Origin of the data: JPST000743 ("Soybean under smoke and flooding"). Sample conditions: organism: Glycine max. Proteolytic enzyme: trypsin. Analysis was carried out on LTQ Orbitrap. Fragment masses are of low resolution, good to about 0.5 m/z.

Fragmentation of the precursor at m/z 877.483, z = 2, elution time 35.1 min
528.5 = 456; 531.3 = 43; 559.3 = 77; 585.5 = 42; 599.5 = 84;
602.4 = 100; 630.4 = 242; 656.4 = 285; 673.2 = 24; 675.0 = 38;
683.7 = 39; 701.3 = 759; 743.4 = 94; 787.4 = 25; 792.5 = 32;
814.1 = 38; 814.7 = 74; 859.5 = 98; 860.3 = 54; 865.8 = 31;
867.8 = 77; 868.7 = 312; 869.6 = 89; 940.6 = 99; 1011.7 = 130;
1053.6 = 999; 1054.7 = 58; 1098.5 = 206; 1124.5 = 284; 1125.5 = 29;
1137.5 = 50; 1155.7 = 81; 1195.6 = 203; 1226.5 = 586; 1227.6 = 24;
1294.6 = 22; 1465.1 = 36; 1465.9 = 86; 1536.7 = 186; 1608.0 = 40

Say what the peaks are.
m/z 528.5: y6
m/z 599.5: y7
m/z 656.4: y8
m/z 743.4: y9
m/z 814.7: y10
m/z 1053.6: y13
m/z 1124.5: y14
m/z 1195.6: y15
m/z 1294.6: y16
m/z 559.3: b6
m/z 630.4: b7
m/z 701.3: b8
m/z 940.6: b11
m/z 1011.7: b12
m/z 1098.5: b13
m/z 1155.7: b14
m/z 1226.5: b15
m/z 1465.9: b18
m/z 1536.7: b19
m/z 1608.0: b20
m/z 1137.5: b14-18
m/z 531.3: a6
m/z 602.4: a7
m/z 868.7: parent-18^2+
m/z 1054.7: y13 13C
m/z 1125.5: y14 13C
m/z 1227.6: b15 13C

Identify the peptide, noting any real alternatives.
FAVAAVAAPAAASGAPAAAAK - 99%

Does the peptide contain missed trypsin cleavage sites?
The peptide contains none.

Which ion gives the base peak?
Ion: y13. m/z: 1053.6. Corresponds to the last 13 residues (PAAASGAPAAAAK), charge 1+.

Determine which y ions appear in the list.
y6, y7, y8, y9, y10, y13, y14, y15 and y16.